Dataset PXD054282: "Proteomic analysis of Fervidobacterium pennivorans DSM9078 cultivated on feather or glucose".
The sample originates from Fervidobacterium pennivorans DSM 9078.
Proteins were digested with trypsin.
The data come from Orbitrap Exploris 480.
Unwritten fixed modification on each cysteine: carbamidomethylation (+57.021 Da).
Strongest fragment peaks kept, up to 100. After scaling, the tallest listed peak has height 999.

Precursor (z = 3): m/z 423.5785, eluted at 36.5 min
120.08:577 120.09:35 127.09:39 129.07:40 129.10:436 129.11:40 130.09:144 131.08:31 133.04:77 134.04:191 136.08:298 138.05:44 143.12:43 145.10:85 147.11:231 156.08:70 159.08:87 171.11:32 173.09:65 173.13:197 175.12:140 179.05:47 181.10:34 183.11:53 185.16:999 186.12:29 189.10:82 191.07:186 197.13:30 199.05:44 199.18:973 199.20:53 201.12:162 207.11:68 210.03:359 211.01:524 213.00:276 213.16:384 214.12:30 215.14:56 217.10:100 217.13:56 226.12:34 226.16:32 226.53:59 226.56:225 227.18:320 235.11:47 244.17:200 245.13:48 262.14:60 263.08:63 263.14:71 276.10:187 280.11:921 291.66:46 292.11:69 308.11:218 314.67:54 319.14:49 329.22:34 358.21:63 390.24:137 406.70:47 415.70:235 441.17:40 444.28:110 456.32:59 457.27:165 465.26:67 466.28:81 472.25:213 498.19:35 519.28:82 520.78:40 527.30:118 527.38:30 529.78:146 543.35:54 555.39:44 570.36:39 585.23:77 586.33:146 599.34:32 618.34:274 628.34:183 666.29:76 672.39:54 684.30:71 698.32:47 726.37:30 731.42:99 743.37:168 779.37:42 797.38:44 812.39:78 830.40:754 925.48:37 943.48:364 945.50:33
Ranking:
1. VLILSDTHGSVK (very strong)
Chemical formula: C56H97N15O18 | Theoretical neutral mass: 1267.7136 Da | Precursor mass error: +0.1 ppm | Share of listed intensity explained: 32% | Backbone bonds with an ion: 8 of 11 | Protein match: Phosphoesterase (Ferpe_1562, H9UDN6) | Location: 6-17 | Protein's organism: Fervidobacterium pennivorans
Peak labels: y1-18 129.10 | y1-17 130.09 | y1 147.11 | a2 185.16 | b2 213.16 | y6^2 314.67 | y4 390.24 | y8-18^2 406.70 | y8^2 415.70 | internal SDTH 441.17 | y9^2 472.25 | y5 527.30 | y6 628.34 | y7 743.37 | y8-18 812.39 | y8 830.40 | y9-18 925.48 | y9 943.48